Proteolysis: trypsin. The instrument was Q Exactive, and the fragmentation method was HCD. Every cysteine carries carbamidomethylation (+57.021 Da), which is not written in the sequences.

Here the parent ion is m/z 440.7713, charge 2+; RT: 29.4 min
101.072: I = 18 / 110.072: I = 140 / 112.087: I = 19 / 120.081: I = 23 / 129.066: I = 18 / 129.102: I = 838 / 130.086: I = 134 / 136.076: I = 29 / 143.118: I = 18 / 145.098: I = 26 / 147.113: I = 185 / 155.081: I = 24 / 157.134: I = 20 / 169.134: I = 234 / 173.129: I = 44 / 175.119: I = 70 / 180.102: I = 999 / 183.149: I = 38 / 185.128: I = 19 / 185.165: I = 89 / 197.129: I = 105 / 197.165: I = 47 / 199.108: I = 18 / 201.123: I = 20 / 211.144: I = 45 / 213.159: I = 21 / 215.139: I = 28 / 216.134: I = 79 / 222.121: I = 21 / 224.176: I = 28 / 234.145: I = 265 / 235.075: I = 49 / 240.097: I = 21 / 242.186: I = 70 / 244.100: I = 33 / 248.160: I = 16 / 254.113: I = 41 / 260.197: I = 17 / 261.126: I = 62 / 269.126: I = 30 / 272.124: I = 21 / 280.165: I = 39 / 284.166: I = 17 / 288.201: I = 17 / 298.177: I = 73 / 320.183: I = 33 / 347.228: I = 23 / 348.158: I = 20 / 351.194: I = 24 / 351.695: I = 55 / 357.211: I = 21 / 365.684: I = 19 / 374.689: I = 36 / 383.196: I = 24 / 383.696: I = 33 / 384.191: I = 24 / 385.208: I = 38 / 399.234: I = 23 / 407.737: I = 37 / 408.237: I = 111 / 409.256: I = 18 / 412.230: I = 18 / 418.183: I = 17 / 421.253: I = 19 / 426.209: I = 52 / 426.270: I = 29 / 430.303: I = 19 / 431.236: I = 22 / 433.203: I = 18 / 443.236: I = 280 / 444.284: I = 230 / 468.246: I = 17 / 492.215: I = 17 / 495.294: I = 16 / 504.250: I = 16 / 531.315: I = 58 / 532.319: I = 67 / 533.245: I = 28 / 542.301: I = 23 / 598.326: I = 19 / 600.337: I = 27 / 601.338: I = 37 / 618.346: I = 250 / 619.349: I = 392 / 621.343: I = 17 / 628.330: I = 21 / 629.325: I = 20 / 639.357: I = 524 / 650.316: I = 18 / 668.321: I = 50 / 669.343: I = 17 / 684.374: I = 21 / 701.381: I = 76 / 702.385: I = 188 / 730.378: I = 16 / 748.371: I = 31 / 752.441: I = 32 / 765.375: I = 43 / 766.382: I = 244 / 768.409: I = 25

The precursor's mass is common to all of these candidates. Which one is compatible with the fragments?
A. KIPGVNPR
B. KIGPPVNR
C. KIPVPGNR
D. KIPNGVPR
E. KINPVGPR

C
b and y ions matched: 6 for A, 5 for B, 8 for C, 6 for D and 5 for E.

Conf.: 98%
Ions assigned: 639.357 (y6) | 443.236 (y4) | 175.119 (y1) | 242.186 (b2) | 426.209 (y4-NH3) | 211.144 (b4-NH3++) | 320.183 (y6++) | 752.441 (y7) | 224.176 (b2-H2O) | 542.301 (y5) | 222.121 (y4++) | 112.087 (Imm-R-NH3)